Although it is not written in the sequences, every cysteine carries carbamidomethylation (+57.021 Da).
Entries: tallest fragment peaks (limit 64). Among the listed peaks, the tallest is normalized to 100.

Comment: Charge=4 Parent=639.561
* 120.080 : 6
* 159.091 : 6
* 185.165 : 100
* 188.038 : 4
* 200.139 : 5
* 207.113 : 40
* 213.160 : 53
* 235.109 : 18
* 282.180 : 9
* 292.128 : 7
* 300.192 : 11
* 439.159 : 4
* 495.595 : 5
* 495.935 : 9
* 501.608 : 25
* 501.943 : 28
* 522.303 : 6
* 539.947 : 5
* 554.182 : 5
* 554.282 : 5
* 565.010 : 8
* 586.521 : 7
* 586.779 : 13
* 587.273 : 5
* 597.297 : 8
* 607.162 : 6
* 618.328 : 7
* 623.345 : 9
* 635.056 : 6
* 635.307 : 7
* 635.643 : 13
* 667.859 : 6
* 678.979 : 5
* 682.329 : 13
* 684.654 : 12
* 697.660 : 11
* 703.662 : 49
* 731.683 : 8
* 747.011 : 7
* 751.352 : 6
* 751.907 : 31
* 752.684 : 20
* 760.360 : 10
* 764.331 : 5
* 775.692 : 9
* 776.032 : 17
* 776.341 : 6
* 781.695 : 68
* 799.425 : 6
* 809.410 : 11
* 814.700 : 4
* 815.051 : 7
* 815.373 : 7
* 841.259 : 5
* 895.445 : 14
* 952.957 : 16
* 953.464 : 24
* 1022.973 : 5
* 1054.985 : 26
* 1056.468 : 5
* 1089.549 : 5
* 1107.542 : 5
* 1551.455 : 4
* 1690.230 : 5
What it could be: {"LVSFGM[+15.9949]DGDDPAVKEFAHTLYAR": "99%"}
Calculated monoisotopic mass: 2554.2162 Da
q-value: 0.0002
Organism: Schizosaccharomyces pombe
Order not fixed by the main ion series: L1-V2, G8-D9, P11-A12, E15-H18, L20-R23
Interpreted peaks:
185.165: a2
781.695: y21+++
213.160: b2
703.662: y19+++
207.113: int SF-CO
751.907: y13++
501.943: y13+++ isotope
1054.985: y19++
501.608: y13+++
953.464: y17++ isotope
752.684: y20+++
235.109: int SF
952.957: y17++
895.445: y16++
635.643: y17+++
684.654: y18+++
300.192: b3
809.410: y14++
623.345: y5
282.180: b3-H2O
597.297: y16+++
618.328: y10++
635.307: prec-NH3++++
586.521: y21++++
292.128: int SFG
522.303: y4
120.080: imm F
667.859: y11++
635.056: prec-H2O++++
554.282: y9++
539.947: y14+++
1107.542: y9
1089.549: y9-H2O

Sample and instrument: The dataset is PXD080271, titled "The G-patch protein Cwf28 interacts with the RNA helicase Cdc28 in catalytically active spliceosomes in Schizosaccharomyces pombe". The analysed material came from Schizosaccharomyces pombe. Recorded for this sample: strain: h- cwf28-TAP::KanMX4; genotype: Cwf28 C-terminally TAP-tagged; material: tandem affinity purification eluate from cells; treatment: bait: Cwf28-TAP; medium: YE + 5S, 32 °C; extract: tandem affinity purification, tryptic digest. Digestion enzyme: trypsin. MS2 spectra: HCD, acquired on LTQ Orbitrap Elite.